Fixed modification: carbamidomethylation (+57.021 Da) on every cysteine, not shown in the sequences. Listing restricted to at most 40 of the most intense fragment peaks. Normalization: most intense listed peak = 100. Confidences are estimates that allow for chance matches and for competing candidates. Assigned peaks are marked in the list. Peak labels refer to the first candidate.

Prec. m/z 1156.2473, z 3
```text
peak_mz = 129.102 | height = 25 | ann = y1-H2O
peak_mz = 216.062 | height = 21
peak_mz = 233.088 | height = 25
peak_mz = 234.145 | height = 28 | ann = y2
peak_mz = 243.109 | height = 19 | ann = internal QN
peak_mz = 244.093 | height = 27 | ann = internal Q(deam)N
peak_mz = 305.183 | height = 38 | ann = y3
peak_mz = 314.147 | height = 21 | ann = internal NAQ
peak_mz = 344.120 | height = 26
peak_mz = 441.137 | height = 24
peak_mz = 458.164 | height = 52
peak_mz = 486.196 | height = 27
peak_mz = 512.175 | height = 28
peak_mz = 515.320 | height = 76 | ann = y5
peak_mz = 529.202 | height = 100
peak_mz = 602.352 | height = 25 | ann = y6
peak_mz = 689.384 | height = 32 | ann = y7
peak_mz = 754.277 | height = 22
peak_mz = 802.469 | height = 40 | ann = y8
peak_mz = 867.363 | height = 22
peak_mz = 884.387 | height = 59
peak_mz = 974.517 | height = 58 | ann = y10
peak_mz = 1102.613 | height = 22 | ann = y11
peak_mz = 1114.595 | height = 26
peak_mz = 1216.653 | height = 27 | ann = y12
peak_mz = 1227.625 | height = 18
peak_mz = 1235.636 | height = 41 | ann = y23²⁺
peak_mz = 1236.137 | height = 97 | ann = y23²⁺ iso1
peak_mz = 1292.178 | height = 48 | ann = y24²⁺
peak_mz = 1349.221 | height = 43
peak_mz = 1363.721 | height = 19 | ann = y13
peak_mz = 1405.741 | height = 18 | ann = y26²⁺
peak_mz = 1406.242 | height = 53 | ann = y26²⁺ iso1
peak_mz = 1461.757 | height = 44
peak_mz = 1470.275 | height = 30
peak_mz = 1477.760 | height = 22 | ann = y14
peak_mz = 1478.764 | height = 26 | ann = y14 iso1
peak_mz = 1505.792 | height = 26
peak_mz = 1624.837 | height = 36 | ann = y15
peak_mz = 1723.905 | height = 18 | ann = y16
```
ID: (ac)-GDQ(deam)NAQNLLGADFVKEVFNFNKGDISSPIASK
Assignment confidence: 0.80
Other contenders: (ac)-GDQN(deam)AQNLLGADFVKEVFNFNKGDISSPIASK 0.20

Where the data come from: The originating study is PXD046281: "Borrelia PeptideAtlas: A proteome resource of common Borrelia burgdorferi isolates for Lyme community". The specimen is from Borreliella burgdorferi. Sample details: run type: fraction series; strain: B31-5A4; extract: total proteome, high pH reversed-phase fractionation; fraction: fraction 10.